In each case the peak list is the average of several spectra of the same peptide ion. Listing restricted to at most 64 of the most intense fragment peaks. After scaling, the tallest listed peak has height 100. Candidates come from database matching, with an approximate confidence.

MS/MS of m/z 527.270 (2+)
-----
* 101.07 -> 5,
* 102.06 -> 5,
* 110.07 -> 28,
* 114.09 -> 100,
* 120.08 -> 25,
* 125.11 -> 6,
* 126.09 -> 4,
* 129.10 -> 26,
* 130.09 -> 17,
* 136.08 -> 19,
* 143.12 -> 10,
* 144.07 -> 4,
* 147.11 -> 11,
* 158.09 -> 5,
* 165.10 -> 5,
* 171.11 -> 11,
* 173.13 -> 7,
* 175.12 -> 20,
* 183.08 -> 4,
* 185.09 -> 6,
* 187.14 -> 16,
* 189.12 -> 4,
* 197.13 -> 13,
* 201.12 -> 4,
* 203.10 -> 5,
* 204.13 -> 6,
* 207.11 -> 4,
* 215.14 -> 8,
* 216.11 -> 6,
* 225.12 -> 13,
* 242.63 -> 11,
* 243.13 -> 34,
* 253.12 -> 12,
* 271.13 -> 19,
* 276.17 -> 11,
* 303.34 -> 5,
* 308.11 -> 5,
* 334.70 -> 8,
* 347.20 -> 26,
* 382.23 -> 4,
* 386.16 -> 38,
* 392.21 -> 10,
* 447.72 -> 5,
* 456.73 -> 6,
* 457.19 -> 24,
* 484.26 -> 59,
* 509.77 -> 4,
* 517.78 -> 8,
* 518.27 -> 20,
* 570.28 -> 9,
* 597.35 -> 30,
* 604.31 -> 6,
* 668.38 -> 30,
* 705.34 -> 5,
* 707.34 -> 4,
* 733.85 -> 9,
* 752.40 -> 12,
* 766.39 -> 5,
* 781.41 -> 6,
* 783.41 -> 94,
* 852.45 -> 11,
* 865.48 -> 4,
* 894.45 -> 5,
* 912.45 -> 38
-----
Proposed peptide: [Acetyl]-VEDALHATR
Probability correct: 99%
Modifications: acetylation on the N-terminus
Calculated monoisotopic mass: 1052.5251 Da
Bond coverage: 8 of 8
From protein: Chaperonin GroEL (groEL, P0A6F5)
Residues the ladder does not order: none
Assignments:
- a1, 114.09
- y7, 783.41
- y4, 484.26
- y8, 912.45
- b3, 386.16
- a2, 243.13
- y5, 597.35
- y6, 668.38
- immonium H, 110.07
- y3, 347.20
- b4, 457.19
- y1, 175.12
- parent-H2O++, 518.27
- b2, 271.13
- b2-H2O, 253.12
- y2, 276.17
- y4++, 242.63
- y7++, 392.21
- b5, 570.28
- y6++, 334.70
- y8++, 456.73
- y1-NH3, 158.09
- y8-H2O, 894.45
- y7-NH3, 766.39
- y8-H2O++, 447.72
- immonium E, 102.06
- b6, 707.34

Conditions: Species: Escherichia coli. Fragmentation by HCD.